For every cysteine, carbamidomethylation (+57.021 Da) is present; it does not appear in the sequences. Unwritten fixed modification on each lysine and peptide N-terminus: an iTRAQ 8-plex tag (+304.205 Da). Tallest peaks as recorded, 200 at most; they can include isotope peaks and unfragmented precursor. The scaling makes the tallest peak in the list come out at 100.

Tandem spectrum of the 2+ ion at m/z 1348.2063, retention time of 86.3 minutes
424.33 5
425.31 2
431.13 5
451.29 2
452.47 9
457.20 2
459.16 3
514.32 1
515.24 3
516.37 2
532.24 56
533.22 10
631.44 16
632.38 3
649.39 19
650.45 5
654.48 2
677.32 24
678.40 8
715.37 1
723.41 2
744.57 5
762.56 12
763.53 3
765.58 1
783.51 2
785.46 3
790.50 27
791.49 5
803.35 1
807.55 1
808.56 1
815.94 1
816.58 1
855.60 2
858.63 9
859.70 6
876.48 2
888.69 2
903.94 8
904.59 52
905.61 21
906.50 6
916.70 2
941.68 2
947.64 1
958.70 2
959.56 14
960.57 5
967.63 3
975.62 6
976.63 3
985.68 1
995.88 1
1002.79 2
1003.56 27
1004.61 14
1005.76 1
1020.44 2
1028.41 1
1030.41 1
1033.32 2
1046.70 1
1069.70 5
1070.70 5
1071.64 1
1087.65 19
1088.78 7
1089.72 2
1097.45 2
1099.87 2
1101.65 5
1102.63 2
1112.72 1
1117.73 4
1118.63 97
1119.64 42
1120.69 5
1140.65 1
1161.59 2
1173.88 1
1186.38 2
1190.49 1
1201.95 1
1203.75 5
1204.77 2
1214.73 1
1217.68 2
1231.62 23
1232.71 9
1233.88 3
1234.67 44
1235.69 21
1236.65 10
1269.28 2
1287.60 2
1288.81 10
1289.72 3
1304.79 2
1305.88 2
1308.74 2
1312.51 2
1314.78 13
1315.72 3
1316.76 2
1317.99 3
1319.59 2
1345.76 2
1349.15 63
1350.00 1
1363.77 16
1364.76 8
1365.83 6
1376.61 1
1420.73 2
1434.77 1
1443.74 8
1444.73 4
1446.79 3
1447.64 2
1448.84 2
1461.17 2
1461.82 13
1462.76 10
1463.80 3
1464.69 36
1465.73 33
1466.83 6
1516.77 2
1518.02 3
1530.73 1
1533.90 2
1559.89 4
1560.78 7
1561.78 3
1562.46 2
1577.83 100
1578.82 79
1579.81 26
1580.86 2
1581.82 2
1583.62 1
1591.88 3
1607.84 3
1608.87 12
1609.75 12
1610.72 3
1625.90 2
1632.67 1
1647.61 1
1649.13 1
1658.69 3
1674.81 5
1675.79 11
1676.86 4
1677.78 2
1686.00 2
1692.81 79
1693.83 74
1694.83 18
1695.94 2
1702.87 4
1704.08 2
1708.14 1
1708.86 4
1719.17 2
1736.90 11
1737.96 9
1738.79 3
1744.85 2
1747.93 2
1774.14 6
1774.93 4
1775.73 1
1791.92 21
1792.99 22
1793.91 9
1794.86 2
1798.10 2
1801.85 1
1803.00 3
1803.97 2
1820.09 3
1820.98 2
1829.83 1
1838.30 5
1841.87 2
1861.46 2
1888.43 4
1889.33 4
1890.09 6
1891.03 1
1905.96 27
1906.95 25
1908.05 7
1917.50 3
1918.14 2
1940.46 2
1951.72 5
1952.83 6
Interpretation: FD[-18.0106]GALNVDLTEFQTNLVPYPR (high, 85%)
Modifications: dehydration on D2
Chemical formula: C117[13C]7H187N30[15N]O36
Error: +0.8 ppm
Explained intensity: 74%
Cleavages seen: 15 of 20
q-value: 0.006
Precursor neutral mass: 2694.398 Da
Order not shown by the fragments: D2-A4, P18-R21
Fragment ions: 1577.83 is y13+, 1118.63 is b8+, 1692.81 is y14+, 1578.82 is y13+ isotope, 1693.83 is y14+ isotope, 532.24 is y4+, 904.59 is b6+, 1234.67 is y10+, 1119.64 is b8+ isotope, 1464.69 is y12+, 1465.73 is y12+ isotope, 1905.96 is y16+, 1003.56 is b7+, 790.50 is b5+, 1906.95 is y16+ isotope, 677.32 is b4+, 1231.62 is b9+, 1792.99 is y15+ isotope, 1235.69 is y10+ isotope, 1791.92 is y15+, 905.61 is b6+ isotope, 649.39 is a4+, 1087.65 is y9+, 1363.77 is y11+, 631.44 is y5+, 1004.61 is b7+ isotope, 959.56 is y8+, 1314.78 is b10-H2O+, 1461.82 is b11+, 1608.87 is b12+, 762.56 is a5+, 1609.75 is b12+ isotope, 1736.90 is b13+, 1675.79 is y14-NH3+, 1462.76 is b11+ isotope, 533.22 is y4+ isotope, 858.63 is y7+, 452.47 is b1+, 1737.96 is b13+ isotope, 1232.71 is b9+ isotope, 1443.74 is b11-H2O+, 678.40 is b4+ isotope, 1364.76 is y11+ isotope, 1560.78 is y13-NH3+, 1088.78 is y9+ isotope, 859.70 is y7+ isotope, 975.62 is a7+, 1203.75 is a9+, 744.57 is y6+, 424.33 is a1+, 1674.81 is y14-H2O+, 960.57 is y8+ isotope, 1101.65 is b8-NH3+, 791.49 is b5+ isotope, 1559.89 is y13-H2O+, 1676.86 is y14-NH3+ isotope, 1708.86 is a13+, 515.24 is y4-NH3+, 632.38 is y5+ isotope, 1591.88 is b12-NH3+, 1561.78 is y13-NH3+ isotope, 1446.79 is y12-H2O+, 1217.68 is y10-NH3+, 1345.76 is y11-H2O+, 1102.63 is b8-NH3+ isotope, 516.37 is y4-NH3+ isotope

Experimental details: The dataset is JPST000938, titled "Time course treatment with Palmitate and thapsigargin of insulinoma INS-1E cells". The sample was obtained from Rattus rattus. Conditions of this sample: material: INS-1E insulinoma cells; strain: INS-1E. Enzyme used for proteolysis: trypsin. Mass spectrometer LTQ Orbitrap Velos, fragmentation CID. Fragment m/z values are accurate only to about 0.5.